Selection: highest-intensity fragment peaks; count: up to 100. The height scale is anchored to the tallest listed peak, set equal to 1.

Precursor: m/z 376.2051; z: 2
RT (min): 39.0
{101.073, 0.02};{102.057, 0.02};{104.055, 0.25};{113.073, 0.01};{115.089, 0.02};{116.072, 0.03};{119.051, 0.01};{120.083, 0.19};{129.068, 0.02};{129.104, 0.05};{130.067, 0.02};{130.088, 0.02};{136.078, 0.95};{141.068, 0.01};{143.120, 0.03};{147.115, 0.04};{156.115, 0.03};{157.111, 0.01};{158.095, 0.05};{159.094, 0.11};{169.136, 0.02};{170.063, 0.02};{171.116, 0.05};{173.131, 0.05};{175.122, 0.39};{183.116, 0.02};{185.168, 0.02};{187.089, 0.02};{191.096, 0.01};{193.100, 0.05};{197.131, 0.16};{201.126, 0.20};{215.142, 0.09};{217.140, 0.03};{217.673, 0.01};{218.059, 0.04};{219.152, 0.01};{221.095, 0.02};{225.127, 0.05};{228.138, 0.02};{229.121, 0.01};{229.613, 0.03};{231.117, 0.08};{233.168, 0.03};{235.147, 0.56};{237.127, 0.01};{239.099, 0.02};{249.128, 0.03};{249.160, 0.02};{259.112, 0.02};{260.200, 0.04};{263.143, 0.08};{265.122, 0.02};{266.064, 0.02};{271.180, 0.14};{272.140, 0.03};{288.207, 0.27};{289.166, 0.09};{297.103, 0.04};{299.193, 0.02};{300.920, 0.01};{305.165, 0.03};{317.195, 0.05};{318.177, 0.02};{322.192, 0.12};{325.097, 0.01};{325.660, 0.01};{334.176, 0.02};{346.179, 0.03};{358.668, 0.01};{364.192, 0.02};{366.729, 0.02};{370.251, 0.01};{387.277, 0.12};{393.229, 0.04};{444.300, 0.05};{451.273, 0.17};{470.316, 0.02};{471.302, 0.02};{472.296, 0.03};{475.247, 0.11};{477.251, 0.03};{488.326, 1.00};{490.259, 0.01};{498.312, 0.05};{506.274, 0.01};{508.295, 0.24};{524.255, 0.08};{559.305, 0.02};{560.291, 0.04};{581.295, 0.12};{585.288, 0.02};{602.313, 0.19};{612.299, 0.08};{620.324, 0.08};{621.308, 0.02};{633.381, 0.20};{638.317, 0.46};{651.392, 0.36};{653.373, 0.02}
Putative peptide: IGGMAFR
Probability: 98%
Competing matches: none
Modified residues: none
Theoretical neutral mass: 750.3847 Da
Error: +14.6 ppm
Intensity explained: 20%
Bond coverage: 6 of 6
Taxon: Brochothrix thermosphacta
Precursor neutral mass: 750.396 Da
Order not fixed by the main ion series: none
Fragment assignments:
104.055 → imm M
120.083 → imm F
143.120 → a2
157.111 → y1-H2O
158.095 → y1-NH3
171.116 → b2
175.122 → y1
228.138 → b3
305.165 → y2-NH3
322.192 → y2
393.229 → y3
581.295 → y5
638.317 → y6

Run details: Sample conditions: material: bacterial cells; medium: meat simulation medium; time: exponential growth phase. The protease used was trypsin. Measured on Q Exactive HF-X (HCD).